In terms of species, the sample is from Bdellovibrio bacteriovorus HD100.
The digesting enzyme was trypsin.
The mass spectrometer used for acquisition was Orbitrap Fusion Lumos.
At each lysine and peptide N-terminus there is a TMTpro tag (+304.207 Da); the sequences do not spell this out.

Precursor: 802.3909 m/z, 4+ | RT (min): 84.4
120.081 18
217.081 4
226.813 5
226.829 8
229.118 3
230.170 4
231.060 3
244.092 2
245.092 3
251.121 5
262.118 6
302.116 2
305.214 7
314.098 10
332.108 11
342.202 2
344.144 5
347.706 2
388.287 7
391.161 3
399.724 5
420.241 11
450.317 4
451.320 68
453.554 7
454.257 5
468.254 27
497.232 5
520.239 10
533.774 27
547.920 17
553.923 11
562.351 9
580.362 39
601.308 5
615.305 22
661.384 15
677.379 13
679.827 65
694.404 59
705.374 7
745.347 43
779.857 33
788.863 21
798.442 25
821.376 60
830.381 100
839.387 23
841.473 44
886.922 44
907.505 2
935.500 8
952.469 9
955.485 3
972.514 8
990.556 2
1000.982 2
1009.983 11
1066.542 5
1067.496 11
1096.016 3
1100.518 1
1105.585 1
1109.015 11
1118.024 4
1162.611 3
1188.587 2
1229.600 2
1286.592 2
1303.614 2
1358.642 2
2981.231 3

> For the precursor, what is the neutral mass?
3205.534 Da, obtained as 4 × (m/z − 1.00728).

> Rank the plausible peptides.
DAGIHHMYEMSTLIDDTMFNEK
Confidence in the match: firm, 99%
Other possibilities: none

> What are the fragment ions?
imm(F) 120.081; int(DT) 217.081; int(ID) 229.118; int(DD) 231.060; int(NE) 244.092; int(FN) 262.118; cleaved tag 305.214; int(DDT-H2O) 314.098; int(DDT) 332.108; int(LID) 342.202; int(IDD) 344.144; y3^2 347.706; int(FNE) 391.161; b5^2 399.724; b1 420.241; y1 451.320; b9^3 453.554; b6^2 468.254; b10^3 497.232; b7^2 533.774; y2-H2O 562.351; y2 580.362; b8^2 615.305; b4 661.384; y3-NH3 677.379; b9^2 679.827; y3 694.404; b10^2 745.347; b11-H2O^2 779.857; b11^2 788.863; b5 798.442; b12-H2O^2 830.381; b12^2 839.387; y4 841.473; b13-H2O^2 886.922; a6 907.505; b6 935.500; b14^2 952.469; y5-NH3 955.485; y5 972.514; b15-H2O^2 1000.982; b15^2 1009.983; b7 1066.542; b16^2 1067.496; b17-H2O^2 1109.015; b17^2 1118.024; y7 1188.587; b8 1229.600; y8-NH3 1286.592; y8 1303.614; b9 1358.642

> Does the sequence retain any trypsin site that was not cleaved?
No missed cleavages.